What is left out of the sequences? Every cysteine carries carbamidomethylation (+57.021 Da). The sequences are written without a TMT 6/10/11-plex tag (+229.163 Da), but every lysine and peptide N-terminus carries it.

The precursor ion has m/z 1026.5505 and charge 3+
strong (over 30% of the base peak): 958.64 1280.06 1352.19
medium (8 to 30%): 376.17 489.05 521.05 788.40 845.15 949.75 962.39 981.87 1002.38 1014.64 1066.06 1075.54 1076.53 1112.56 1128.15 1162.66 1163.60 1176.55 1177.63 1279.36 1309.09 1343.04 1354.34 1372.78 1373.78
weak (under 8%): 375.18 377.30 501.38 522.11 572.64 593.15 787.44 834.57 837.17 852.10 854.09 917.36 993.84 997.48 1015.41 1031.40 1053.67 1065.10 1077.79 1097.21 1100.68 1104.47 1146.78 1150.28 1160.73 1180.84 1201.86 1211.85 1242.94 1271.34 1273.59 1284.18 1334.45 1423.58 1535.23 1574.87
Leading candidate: IYASVAQLSPLDSETLENEANNIK (0.99)
PTMs: only the fixed ones
Mass error: -1.2 ppm
Cleavages seen: 13 of 23
Organism: Homo sapiens
Precursor neutral mass: 3076.630 Da
Labelled peaks:
1352.19 b23 2+
958.64 y15 2+
1162.66 b9
1075.54 b8
376.17 y1
1163.60 b9 M+1
1076.53 b8 M+1
1002.38 y16 2+
962.39 b7
788.40 y5
1372.78 b11
1373.78 b11 M+1
489.05 y2
834.57 b6
377.30 y1 M+1
1031.40 y7
917.36 y6
1160.73 y8
1273.59 y9
1574.87 b13

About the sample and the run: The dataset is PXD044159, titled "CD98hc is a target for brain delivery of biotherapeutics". Sampled organism(s): Homo sapiens. The digest was prepared with trypsin. Run on Orbitrap Fusion, fragmented with CID. The fragment scans are low resolution (about ±0.5 m/z).